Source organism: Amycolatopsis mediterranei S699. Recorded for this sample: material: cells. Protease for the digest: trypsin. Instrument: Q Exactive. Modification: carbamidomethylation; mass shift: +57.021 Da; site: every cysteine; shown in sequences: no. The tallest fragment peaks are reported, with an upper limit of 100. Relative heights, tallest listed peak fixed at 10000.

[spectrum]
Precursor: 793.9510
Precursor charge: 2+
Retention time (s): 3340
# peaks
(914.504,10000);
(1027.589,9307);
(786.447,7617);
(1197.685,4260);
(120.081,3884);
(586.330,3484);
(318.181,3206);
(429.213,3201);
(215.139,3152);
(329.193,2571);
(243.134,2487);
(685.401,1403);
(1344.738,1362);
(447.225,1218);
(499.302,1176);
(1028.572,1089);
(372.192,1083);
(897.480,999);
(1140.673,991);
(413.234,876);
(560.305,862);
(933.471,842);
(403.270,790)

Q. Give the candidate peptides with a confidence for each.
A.
#1 ELFGLLQTVSGIGPR (confidence 0.99)

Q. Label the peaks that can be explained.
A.
120.081	Imm-F
215.139	a_2
243.134	b_2
318.181	internal LFG
329.193	y_3
372.192	b_3-H2O
429.213	b_4-H2O
447.225	b_4
499.302	y_5
560.305	b_5
586.330	y_6
685.401	y_7
786.447	y_8
897.480	y_9-NH3
914.504	y_9
1027.589	y_10
1140.673	y_11
1197.685	y_12